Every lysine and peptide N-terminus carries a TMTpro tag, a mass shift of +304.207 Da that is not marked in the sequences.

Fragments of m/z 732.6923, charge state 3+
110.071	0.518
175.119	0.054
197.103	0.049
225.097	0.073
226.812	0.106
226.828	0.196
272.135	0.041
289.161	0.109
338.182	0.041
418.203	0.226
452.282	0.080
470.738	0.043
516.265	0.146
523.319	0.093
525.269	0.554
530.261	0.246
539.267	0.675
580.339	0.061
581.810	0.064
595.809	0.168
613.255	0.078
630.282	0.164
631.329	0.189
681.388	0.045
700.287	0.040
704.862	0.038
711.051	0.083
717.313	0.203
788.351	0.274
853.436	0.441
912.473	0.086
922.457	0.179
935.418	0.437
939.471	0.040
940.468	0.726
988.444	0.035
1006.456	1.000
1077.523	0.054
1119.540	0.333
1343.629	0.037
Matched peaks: y1 (175.119), y2 (289.161), y3 (418.203), y5 (630.282), y6 (717.313), y7 (788.351), y8 (935.418), y9 (1006.456), y10 (1119.540), y12 (1343.629), b1 (452.282), b2 (523.319), b3 (580.339), b4 (681.388), b6 (853.436), b7 (940.468), b8 (1077.523), b8++ (539.267), b9++ (595.809), b10++ (631.329), b11++ (704.862), y2-NH3 (272.135), y5-NH3 (613.255), y6-NH3 (700.287), y9-H2O (988.444), b7-H2O (922.457), b8-H2O++ (530.261), a7 (912.473), SH-CO internal (197.103), SH internal (225.097), SHI internal (338.182), Imm-H (110.071)
Best hit: FAGTGDSHIAFASPDENR, 0.99
Mods: only the fixed ones
Monoisotopic mass: 2195.0568 Da
Error: -0.8 ppm
Intensity explained: 85%
Backbone bonds with an ion: 15 of 17
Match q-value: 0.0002

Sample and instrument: The protease used was trypsin. Measured on Orbitrap Fusion Lumos.